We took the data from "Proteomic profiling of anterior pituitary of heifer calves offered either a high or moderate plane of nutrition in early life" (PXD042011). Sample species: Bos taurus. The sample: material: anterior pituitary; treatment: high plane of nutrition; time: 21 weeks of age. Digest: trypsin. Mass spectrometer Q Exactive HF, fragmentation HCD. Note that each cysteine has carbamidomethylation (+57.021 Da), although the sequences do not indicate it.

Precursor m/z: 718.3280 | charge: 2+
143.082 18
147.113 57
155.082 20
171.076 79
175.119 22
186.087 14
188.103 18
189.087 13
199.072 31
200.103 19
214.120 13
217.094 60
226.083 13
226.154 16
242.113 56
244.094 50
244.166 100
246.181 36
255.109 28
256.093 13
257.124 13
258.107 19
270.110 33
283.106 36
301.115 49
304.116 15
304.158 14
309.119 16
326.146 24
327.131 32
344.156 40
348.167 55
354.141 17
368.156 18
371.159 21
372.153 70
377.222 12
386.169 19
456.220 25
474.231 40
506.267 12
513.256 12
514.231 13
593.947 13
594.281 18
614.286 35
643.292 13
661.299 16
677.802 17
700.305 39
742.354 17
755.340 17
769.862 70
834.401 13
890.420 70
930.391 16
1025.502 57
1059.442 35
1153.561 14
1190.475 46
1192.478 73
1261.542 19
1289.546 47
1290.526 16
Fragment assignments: y1 at 147.113, a2 at 189.087, b2-H2O at 199.072, y2 at 246.181, b3-H2O at 256.093, y3 at 377.222, y4 at 506.267, b8 at 930.391, b9 at 1059.442, b10 at 1190.475, a11 at 1261.542, b11 at 1289.546
ID: SEGQNREEEMVK
How sure: 0.90
PTMs: none
Theoretical neutral mass: 1434.6409 Da
Mass error: +0.4 ppm
Intensity explained: 17%
Organism: Bos taurus
Observed mass: 1434.641 Da
Residues the ladder does not order: S1-E8